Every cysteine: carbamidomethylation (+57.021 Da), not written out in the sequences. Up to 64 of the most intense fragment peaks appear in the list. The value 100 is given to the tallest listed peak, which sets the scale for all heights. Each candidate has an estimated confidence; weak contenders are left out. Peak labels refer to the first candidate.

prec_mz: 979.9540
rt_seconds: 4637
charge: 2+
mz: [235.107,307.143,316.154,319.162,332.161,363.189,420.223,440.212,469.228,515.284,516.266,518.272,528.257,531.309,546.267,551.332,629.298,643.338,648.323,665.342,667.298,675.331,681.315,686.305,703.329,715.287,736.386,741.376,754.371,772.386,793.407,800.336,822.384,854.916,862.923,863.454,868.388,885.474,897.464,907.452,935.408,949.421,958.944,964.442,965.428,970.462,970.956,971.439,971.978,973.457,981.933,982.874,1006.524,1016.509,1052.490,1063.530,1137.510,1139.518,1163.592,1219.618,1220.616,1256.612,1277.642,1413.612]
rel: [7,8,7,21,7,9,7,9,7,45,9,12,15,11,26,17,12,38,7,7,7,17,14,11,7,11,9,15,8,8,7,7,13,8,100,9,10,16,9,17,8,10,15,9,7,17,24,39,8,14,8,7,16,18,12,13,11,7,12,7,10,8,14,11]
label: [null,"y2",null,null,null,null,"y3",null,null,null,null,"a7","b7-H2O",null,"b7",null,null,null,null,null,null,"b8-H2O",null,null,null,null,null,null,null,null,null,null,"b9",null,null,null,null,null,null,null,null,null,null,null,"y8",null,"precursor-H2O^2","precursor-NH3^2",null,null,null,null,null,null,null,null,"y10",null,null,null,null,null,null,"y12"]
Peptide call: GGGAFGVFEATDDLSDICK
Probability correct: 0.45
Also possible: GGGAFGVFEATDDISDICK - 0.45
Leucine and isoleucine cannot be told apart here.
Measured neutral mass: 1957.893 Da

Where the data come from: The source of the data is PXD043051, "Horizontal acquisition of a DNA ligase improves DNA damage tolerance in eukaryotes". Source species: Adineta vaga. Digestion of the proteins employed trypsin. Mass spectrometer used: timsTOF Pro.